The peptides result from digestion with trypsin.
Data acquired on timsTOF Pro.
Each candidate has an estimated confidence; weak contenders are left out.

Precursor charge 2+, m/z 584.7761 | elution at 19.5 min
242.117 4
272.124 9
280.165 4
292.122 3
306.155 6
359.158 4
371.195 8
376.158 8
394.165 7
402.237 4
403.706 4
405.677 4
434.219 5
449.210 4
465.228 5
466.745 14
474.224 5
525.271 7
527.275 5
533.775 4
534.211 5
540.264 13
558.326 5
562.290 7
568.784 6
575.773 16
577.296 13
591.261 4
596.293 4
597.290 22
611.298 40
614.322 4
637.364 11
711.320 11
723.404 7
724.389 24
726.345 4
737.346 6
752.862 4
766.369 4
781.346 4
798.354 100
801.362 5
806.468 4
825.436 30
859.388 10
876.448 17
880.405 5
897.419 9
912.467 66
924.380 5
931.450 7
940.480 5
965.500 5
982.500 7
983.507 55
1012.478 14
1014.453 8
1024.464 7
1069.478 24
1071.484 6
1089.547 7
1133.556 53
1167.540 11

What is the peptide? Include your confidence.
VGDVSNYQMR (confidence 99%)

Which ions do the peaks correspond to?
272.124 b3, 306.155 y2, 359.158 internal GDVS, 371.195 b4, 434.219 y3, 449.210 y7 2+, 575.773 precursor-H2O 2+, 597.290 y4, 711.320 y5, 798.354 y6, 880.405 y7-NH3, 897.419 y7, 1069.478 y9

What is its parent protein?
Phosphate-selective porin O and P (SAMN05444388_10386, A0A1M5KI88), residues 282 to 291.

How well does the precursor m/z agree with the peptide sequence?
The calculated m/z is 584.7744, so the error is +2.9 ppm.

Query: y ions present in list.
y2, y3, y4, y5, y6, y7 and y9.